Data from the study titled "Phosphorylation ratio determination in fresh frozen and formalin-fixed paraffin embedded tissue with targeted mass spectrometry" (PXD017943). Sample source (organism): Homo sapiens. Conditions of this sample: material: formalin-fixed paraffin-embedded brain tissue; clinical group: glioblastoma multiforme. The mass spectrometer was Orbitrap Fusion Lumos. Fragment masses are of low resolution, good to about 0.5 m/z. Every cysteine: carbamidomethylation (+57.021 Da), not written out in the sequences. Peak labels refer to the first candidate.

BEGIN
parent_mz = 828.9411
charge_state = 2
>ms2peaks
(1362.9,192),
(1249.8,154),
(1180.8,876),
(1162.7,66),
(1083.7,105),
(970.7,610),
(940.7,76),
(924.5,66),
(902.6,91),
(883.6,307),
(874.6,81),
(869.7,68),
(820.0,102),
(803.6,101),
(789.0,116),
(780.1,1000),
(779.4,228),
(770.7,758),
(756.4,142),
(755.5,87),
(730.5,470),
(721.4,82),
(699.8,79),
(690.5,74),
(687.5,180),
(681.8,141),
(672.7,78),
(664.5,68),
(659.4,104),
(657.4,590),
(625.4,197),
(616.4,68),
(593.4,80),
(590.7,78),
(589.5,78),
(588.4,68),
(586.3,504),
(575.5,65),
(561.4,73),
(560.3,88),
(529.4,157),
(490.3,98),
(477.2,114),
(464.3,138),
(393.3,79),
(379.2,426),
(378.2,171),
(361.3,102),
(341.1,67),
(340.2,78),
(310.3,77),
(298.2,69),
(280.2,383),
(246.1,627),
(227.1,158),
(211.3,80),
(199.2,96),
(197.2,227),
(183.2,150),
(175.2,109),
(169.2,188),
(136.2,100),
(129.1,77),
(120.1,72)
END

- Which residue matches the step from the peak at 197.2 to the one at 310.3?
  Between the peaks lies a gap of 113.1, matching leucine or isoleucine (L/I), for which the residue mass is 113.1.

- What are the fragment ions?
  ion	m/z
a2	169.2
y1	175.2
b2	197.2
y2	246.1
b3	310.3
y3	361.3
b4-H3PO4	379.2
b4	477.2
y5	529.4
y6	586.3
b6-H3PO4	589.5
y13-H3PO4^2	625.4
y7	657.4
a6	659.4
b6	687.5
y15-H3PO4^2	730.5
b7-H2O	756.4
y8 or y15-H2O^2	770.7
y15^2	779.4
precursor-H3PO4^2	780.1
precursor-H2O^2	820.0
b8-H2O	869.7
y9	883.6
b9-H3PO4	902.6
y10	970.7
y11	1083.7
y12-H2O	1162.7
y12	1180.8
y13-H3PO4	1249.8
y14-H3PO4	1362.9

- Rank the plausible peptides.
  #1 VPLS[+79.9663]PLSLLAGPADAR, strong
#2 IWTKGSLALIPS[+79.9663]YK, very weak

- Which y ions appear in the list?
  y1, y2, y3, y5, y6, y7, y9, y10, y11, y12 and y15.

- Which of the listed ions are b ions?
  b2, b3, b4 and b6.

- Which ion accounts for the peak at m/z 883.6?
  You are looking at y9 at m/z 883.6, which corresponds to the last 9 residues (LLAGPADAR), charge 1+.

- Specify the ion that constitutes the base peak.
  m/z 780.1 is labelled precursor-H3PO4^2, which refers to the whole peptide after loss of phosphoric acid.